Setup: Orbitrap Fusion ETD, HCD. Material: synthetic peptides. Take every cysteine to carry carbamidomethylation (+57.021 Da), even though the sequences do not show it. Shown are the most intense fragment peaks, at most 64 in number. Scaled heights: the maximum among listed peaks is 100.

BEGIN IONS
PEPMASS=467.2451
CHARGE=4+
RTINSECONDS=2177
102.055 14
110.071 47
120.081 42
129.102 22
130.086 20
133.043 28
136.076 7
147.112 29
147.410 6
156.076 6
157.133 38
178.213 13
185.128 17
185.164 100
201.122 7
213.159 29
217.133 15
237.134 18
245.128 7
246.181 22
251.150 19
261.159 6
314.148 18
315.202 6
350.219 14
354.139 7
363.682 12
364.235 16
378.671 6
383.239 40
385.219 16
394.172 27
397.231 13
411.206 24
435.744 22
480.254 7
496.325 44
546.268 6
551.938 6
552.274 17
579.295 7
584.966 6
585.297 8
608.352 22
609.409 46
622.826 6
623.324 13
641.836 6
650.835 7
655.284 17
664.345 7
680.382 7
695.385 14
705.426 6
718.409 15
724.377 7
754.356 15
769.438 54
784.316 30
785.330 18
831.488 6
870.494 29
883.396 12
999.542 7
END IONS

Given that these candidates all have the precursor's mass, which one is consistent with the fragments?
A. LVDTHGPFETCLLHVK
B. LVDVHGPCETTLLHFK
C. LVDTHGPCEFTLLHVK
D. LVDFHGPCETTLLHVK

LVDTHGPFETCLLHVK, labeled A. b and y ions with a match: 15 for A, 6 for B, 10 for C and 8 for D.

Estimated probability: 99%
Annotated peaks: Imm-E 102.06; Imm-H 110.07; Imm-F 120.08; y(1)-H2O 129.10; y(1)-NH3 130.09; Imm-C(cam) 133.04; y(1) 147.11; a(2) 185.16; b(2) 213.16; internal-PF-CO 217.13; internal-HV 237.13; internal-PF 245.13; y(2) 246.18; internal-LH 251.15; internal-LHV 350.22; internal-DTH 354.14; internal-LLH 364.24; y(3) 383.24; y(6)²⁺ 385.22; y(7)²⁺ 435.74; y(4) 496.33; y(14)³⁺ 551.94; y(15)³⁺ 584.97; y(15)³⁺ iso1 585.30; y(5) 609.41; b(6) 623.32; y(11)-H2O²⁺ 641.84; y(11)²⁺ 650.84; y(6) 769.44; y(7) 870.49; y(8) 999.54